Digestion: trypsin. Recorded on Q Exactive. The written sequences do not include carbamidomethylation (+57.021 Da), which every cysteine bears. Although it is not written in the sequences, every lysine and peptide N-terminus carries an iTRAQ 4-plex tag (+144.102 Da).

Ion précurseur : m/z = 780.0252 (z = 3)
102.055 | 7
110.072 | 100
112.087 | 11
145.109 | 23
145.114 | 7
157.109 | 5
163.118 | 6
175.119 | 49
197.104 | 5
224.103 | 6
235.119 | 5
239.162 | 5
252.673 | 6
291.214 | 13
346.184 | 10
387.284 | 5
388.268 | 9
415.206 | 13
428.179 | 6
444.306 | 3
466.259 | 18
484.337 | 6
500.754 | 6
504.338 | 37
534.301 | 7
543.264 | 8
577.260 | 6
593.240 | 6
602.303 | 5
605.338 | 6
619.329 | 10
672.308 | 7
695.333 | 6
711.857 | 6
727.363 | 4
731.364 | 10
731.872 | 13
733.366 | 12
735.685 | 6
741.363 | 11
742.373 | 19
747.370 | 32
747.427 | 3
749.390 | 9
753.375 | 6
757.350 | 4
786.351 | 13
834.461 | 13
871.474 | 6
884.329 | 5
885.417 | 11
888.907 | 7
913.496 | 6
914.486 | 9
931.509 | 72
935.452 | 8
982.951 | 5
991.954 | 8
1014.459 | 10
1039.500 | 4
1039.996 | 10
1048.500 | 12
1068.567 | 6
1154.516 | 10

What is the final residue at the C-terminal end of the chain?
Residue: arginine (R).

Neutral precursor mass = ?
Neutral mass: 2337.054 Da; formula: (m/z − 1.00728) × 3.

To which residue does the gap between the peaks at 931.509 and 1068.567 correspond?
gap=137.058; residue=histidine (H); residue mass=137.059

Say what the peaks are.
m/z 175.119: y1 +R
m/z 504.338: y3 +GK
m/z 252.673: y3++
m/z 747.427: y5 +QD
m/z 834.461: y6 +S
m/z 931.509: y7 +P
m/z 466.259: y7++
m/z 1068.567: y8 +H
m/z 346.184: b2 +SN
m/z 884.329: b6
m/z 157.109: y1-H2O
m/z 913.496: y7-H2O
m/z 914.486: y7-NH3
m/z 415.206: b3-H3PO4
m/z 543.264: b4-H3PO4
m/z 672.308: b5-H3PO4
m/z 786.351: b6-H3PO4
m/z 885.417: b7-H3PO4
m/z 1014.459: b8-H3PO4
m/z 747.370: p-H3PO4+++
m/z 235.119: internal HP
m/z 428.179: internal PSQD
m/z 102.055: immonium E
m/z 110.072: immonium H
m/z 112.087: immonium R-NH3
m/z 145.109: tag ion

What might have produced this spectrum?
1) SNS(ph)QENVEASHPSQDGKR, probability 0.90
2) S(ph)NSQENVEASHPSQDGKR, probability 0.05